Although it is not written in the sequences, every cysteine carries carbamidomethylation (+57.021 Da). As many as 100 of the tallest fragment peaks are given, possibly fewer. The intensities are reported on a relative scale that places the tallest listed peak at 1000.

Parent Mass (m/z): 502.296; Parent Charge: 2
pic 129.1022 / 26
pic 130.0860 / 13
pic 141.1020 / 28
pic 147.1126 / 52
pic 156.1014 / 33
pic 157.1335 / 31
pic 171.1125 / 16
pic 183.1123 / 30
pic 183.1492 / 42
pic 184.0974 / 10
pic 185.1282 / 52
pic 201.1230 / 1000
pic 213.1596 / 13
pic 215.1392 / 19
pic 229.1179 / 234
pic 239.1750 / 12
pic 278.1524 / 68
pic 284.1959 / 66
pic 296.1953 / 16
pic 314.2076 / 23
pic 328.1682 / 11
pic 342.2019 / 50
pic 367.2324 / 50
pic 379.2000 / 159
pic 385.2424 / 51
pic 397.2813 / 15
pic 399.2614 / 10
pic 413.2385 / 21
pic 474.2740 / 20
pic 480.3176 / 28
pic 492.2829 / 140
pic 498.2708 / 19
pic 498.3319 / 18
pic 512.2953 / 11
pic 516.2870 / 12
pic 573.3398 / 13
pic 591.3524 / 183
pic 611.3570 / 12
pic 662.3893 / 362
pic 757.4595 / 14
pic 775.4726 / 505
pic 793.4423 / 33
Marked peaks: y1 147.1126 | y2 278.1524 | y3 379.2000 | y4 492.2829 | y5 591.3524 | y6 662.3893 | y7 775.4726 | b2 229.1179 | b3 342.2019 | b4 413.2385 | y1-H2O 129.1022 | y1-NH3 130.0860 | y4-H2O 474.2740 | y5-H2O 573.3398 | y7-H2O 757.4595 | a2 201.1230 | a3 314.2076 | a4 385.2424 | internal-LA-CO 157.1335 | internal-AV 171.1125 | internal-LA 185.1282 | internal-VL 213.1596 | internal-LT 215.1392 | internal-LAV 284.1959 | internal-ILAV 397.2813
Top candidate: DILAVLTMK (99%)
PTMs: none | Chemical formula: C45H82N10O13S | Calculated mass: 1002.5784 Da | Explained intensity: 89% | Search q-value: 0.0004 | Residues whose order the peaks leave open: D1-I2

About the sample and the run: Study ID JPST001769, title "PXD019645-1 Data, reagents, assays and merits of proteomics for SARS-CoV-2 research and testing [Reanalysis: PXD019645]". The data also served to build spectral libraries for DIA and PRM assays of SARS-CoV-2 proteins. The enzyme used for digestion was trypsin. Spectra were acquired on Orbitrap Fusion Lumos.